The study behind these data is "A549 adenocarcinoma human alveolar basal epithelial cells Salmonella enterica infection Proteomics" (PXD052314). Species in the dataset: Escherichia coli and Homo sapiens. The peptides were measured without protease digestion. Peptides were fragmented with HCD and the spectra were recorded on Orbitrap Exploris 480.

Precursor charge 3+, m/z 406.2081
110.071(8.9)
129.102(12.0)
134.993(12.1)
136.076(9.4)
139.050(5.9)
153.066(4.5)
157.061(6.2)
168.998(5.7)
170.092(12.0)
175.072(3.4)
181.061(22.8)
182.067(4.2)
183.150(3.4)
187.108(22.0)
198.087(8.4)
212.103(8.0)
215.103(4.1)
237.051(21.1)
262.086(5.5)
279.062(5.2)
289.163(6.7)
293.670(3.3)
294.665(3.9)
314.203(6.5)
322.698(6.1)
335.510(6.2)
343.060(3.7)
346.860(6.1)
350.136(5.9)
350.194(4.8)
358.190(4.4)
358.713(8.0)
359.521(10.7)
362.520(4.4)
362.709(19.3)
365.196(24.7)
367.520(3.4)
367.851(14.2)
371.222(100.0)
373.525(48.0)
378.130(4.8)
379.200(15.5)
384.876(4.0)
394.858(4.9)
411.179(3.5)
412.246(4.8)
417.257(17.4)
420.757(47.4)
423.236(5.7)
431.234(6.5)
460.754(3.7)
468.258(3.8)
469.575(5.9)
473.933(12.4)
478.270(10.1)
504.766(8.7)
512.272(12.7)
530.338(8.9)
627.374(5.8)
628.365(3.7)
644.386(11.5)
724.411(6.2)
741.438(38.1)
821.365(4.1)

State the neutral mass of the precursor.
From (m/z − 1.00728) × 3 we get 1215.602 Da.

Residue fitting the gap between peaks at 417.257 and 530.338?
Observed difference: 113.081. Matching residue: leucine or isoleucine (L/I). Residue mass: 113.084.

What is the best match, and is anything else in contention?
NM[Oxidation]DVPNIKRN, very strong, 99%

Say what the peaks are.
b2-CH4SO+ (198.087), b2+ (262.086), y2+ (289.163), y5++ (322.698), y6-NH3++ (362.709), y6++ (371.222), prec-CH4SO+++ (384.876), y7-NH3++ (412.246), y3+ (417.257), y7++ (420.757), y8++ (478.270), y4+ (530.338), y5+ (644.386), y6-NH3+ (724.411), y6+ (741.438)